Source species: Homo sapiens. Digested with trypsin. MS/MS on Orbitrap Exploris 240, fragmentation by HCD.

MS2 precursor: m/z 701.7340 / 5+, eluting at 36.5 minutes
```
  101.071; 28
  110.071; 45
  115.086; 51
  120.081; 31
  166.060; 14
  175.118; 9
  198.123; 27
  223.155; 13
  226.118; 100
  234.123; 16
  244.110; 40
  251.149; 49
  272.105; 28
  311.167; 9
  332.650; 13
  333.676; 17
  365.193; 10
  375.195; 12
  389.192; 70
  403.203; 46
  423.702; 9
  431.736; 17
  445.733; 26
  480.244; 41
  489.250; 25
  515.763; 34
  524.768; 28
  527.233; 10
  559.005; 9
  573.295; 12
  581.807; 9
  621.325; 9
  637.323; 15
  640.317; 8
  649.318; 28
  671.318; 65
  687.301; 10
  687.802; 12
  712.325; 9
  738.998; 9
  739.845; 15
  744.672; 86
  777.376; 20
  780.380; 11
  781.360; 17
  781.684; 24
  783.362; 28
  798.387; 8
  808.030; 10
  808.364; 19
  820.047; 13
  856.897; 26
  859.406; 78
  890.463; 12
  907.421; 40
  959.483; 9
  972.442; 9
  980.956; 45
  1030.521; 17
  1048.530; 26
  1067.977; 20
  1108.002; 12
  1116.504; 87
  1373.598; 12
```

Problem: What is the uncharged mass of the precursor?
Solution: Taking the proton mass 1.00728 off the m/z and then multiplying by 5 gives 3503.634 Da.

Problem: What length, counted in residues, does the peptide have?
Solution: Residues: 29.

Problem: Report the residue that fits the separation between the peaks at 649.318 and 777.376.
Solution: Delta = 128.058; match: glutamine (Q) (residue mass 128.059).

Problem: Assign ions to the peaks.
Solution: 226.12 -> internal PQ, 1116.50 -> y18^2, 744.67 -> y18^3, 859.41 -> y7, 389.19 -> b6^2, 671.32 -> y11^2, 251.15 -> b2, 403.20 -> y3, 980.96 -> y16^2, 110.07 -> immonium H, 480.24 -> b8-H2O^2, 244.11 -> internal PC[Propionamide]-CO, 907.42 -> y15^2, 515.76 -> b9-H2O^2, 120.08 -> immonium F, 272.11 -> internal PC[Propionamide], 783.36 -> y13^2, 101.07 -> immonium Q, 524.77 -> b9^2, 649.32 -> b5, 198.12 -> internal PQ-CO, 445.73 -> b7^2, 1048.53 -> b9, 856.90 -> y14^2, 489.25 -> b8^2, 1067.98 -> y17^2, 777.38 -> b6, 1030.52 -> b9-H2O, 637.32 -> b11^2, 739.85 -> y12^2, 223.16 -> a2, 890.46 -> b7, 573.30 -> b10^2, 365.19 -> b3, 527.23 -> internal NFHQ, 621.33 -> a5, 972.44 -> y16-NH3^2, 175.12 -> y1, 959.48 -> b8-H2O, 712.33 -> y17^3

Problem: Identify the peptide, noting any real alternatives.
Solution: LHNFHQLSAPQPC[Propionamide]FTFSHPNRDPMIDNNR
Confidence in the match: fairly confident, 90%
Next best: none

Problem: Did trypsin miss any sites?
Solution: 1 altogether: after R21.